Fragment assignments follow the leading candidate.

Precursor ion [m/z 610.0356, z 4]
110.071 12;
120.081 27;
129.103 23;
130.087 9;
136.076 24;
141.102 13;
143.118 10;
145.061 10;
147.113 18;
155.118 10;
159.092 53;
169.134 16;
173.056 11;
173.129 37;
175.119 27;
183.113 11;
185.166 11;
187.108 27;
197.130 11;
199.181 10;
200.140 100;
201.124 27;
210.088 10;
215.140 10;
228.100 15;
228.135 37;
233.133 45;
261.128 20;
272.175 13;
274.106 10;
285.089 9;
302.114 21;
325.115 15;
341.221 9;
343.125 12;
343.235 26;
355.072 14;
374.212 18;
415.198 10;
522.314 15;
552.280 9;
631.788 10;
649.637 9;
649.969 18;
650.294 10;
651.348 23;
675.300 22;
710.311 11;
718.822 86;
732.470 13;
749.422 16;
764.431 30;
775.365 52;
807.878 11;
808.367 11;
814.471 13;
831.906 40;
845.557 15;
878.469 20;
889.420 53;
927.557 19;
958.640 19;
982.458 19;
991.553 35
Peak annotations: 718.822: y11^2 | 889.420: y14^2 | 159.092: imm(W) | 775.365: y12^2 | 831.906: y13^2 | 120.081: imm(F) | 175.119: y1 | 675.300: y10^2 | 982.458: y15^2 | 110.071: imm(H) | 343.125: b4-18 | 173.056: b2 | 710.311: y11-17^2 | 145.061: a2 | 631.788: y9^2 | 415.198: int. LWD | 274.106: b3
First choice: DGTSLWDLLSSC(cam)HFTEEQRR (confidence 99%)
Mods: carbamidomethylation on C12; Mass error: +0.2 ppm; Matched intensity: 34%; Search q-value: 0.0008; Protein's organism: Homo sapiens; Neutral mass: 2436.113 Da

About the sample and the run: Species of origin: Homo sapiens. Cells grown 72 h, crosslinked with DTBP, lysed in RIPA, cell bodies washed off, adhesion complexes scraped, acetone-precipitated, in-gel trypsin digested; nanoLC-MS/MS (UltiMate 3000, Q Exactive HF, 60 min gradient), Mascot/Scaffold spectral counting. Sample conditions: material: integrin adhesion complexes from keratinocytes; time: 72 h culture; extract: DTBP-crosslinked integrin adhesion complex isolation, in-gel trypsin digestion. Protease for the digest: trypsin. Measured on Q Exactive HF.